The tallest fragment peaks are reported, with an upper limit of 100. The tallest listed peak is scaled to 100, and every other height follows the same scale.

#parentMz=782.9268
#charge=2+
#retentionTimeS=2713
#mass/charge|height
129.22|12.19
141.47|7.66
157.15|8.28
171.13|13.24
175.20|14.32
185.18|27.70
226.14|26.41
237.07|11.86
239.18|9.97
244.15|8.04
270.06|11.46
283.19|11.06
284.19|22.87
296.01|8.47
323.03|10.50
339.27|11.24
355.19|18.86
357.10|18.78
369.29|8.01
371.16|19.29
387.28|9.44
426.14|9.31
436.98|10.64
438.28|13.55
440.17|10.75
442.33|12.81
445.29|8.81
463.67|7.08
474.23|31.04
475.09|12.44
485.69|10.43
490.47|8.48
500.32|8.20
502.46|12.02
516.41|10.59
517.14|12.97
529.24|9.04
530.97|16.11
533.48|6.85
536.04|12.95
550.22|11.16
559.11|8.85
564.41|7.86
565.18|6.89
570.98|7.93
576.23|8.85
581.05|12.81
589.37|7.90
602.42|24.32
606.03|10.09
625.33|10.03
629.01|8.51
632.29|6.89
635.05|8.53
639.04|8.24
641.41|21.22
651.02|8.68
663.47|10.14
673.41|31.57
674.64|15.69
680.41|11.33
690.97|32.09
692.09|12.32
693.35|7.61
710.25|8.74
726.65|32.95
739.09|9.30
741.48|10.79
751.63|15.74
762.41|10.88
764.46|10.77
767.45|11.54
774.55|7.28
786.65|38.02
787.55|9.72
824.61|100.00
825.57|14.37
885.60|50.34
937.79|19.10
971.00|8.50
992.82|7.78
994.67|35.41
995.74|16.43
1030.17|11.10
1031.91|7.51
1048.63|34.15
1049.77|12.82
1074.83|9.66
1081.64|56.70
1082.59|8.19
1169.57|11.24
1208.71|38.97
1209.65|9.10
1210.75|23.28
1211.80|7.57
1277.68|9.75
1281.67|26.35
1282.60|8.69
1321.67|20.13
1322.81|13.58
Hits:
1. IAVAESGIGGHADVLR | 99%
Modified residues: none; Monoisotopic mass: 1563.8369 Da; Error: +1.4 ppm; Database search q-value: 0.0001; Organism: Methylorubrum extorquens; Order taken from the database: G7-I8, G10-H11
Fragment matches: y8+ = 824.61, y11+ = 1081.64, y10+ = 994.67, y15++ = 726.65, y14++ = 690.97, b2+ = 185.18, y13+ = 1281.67, y12+ = 1210.75, b3+ = 284.19, y13++ = 641.41, b4+ = 355.19, y10+ M+1 = 995.74, y8+ M+1 = 825.57, y1+ = 175.20, y4+ = 502.46, y7+ = 767.45, b8+ = 741.48, y12++ = 606.03, b14+ = 1277.68, y3+ = 387.28, y13+ M+1 = 1282.60, a2+ or y1-H2O+ = 157.15, y11+ M+1 = 1082.59, y3-H2O+ = 369.29, b11+ = 992.82, y6-NH3+ = 693.35, y12+ M+1 = 1211.80, y13-H2O++ = 632.29

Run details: The sample material stems from Methylorubrum extorquens PA1. The sample: strain: PA1; material: bacterial cells. Proteolysis was carried out with trypsin. MS/MS on Orbitrap Fusion, fragmentation by HCD. Expect fragment mass errors of up to 0.5 m/z.